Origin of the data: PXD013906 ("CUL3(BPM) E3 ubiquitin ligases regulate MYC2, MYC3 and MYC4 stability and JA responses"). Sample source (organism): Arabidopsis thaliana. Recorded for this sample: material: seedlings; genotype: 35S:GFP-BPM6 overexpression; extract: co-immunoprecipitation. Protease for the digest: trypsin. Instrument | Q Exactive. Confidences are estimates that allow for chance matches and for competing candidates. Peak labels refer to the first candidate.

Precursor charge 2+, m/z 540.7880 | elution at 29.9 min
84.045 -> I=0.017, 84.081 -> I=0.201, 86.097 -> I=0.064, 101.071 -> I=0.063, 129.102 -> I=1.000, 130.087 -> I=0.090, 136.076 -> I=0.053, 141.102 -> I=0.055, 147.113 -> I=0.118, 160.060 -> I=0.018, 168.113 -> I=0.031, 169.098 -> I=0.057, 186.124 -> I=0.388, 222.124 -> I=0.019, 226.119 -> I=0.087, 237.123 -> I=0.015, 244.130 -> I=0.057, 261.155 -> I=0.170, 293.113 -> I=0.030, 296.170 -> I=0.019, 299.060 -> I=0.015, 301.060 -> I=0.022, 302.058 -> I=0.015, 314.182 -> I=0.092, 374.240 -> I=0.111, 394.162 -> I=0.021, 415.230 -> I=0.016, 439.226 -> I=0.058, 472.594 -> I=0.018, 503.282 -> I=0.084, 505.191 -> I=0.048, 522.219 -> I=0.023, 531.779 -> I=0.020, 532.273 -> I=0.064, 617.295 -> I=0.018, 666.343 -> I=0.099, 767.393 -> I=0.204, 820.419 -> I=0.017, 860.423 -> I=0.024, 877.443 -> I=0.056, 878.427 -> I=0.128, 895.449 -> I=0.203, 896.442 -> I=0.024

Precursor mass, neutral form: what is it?
That works out to 1079.561 Da: (m/z − 1.00728) × 2.

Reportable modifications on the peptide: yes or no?
No, nothing to report.

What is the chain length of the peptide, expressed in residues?
Residue count: 9.

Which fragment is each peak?
84.045 imm(E-H2O), 84.081 imm(K-NH3), 86.097 imm(L/I), 101.071 imm(Q), 129.102 y1-H2O, 130.087 y1-NH3, 136.076 imm(Y), 147.113 y1, 168.113 b2-H2O, 169.098 b2-NH3, 186.124 b2, 244.130 y2-NH3, 261.155 y2, 293.113 internal-YE, 296.170 b3-H2O, 314.182 b3, 374.240 y3, 394.162 internal-TYE, 415.230 b4, 439.226 y7-H2O 2+, 503.282 y4, 522.219 internal-QTYE, 531.779 precursor-H2O 2+, 532.273 precursor-NH3 2+, 666.343 y5, 767.393 y6, 820.419 b7, 877.443 y7-H2O, 878.427 y7-NH3, 895.449 y7

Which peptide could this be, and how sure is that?
  GKQTYELNK 99%

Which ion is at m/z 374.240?
m/z 374.240 is y3: the last 3 residues (LNK), charge 1+.